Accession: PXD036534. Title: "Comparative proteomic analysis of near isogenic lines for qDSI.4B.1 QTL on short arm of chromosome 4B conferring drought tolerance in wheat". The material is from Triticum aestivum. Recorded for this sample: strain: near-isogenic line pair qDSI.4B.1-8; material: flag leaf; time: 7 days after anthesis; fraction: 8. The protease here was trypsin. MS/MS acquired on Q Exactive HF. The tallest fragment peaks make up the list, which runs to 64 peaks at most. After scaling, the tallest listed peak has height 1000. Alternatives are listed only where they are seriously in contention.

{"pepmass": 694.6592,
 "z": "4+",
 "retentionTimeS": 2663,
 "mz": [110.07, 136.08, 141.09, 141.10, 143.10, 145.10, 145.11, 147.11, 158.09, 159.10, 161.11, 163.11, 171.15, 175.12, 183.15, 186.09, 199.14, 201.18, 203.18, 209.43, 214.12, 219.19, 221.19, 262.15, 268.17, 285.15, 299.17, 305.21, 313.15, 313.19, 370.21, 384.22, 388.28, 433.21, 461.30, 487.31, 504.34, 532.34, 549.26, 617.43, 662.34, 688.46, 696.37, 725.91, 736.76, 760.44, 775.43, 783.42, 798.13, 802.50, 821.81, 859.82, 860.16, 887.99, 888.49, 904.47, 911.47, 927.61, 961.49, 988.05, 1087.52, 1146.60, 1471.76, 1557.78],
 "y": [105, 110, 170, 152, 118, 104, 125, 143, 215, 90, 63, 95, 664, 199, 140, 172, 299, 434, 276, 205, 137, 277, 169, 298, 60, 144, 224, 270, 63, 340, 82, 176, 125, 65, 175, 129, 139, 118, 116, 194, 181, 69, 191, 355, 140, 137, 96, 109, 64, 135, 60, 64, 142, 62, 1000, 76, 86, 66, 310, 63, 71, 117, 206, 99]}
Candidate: VVNALAK(+304.21)PIDGK(+304.21)GEIIASESR 0.99
Modified residues: an iTRAQ 8-plex tag on K7 and an iTRAQ 8-plex tag on K12
Calculated monoisotopic mass: 2774.6116 Da
Error: -1.4 ppm
Explained intensity: 58%
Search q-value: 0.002
Measured neutral mass: 2774.608 Da
Fragment annotation: {"158.09": "y1-NH3", "171.15": "a2", "175.12": "y1", "186.09": "int(NA)", "199.14": "b2", "214.12": "int(VN)", "262.15": "y2", "285.15": "int(VNA)", "299.17": "int(NAL)", "305.21": "intact tag", "313.19": "b3", "370.21": "int(NALA)", "384.22": "b4", "504.34": "int(AK(+304.21))", "549.26": "y5", "617.43": "int(LAK(+304.21))", "662.34": "y6", "688.46": "int(ALAK(+304.21))", "725.91": "y11++", "736.76": "y15+++", "760.44": "y16+++", "775.43": "y7", "783.42": "y12++", "798.13": "y17+++", "821.81": "y18+++", "859.82": "y19+++", "860.16": "y19+++ 13C", "888.49": "y14++", "904.47": "y8", "961.49": "y9"}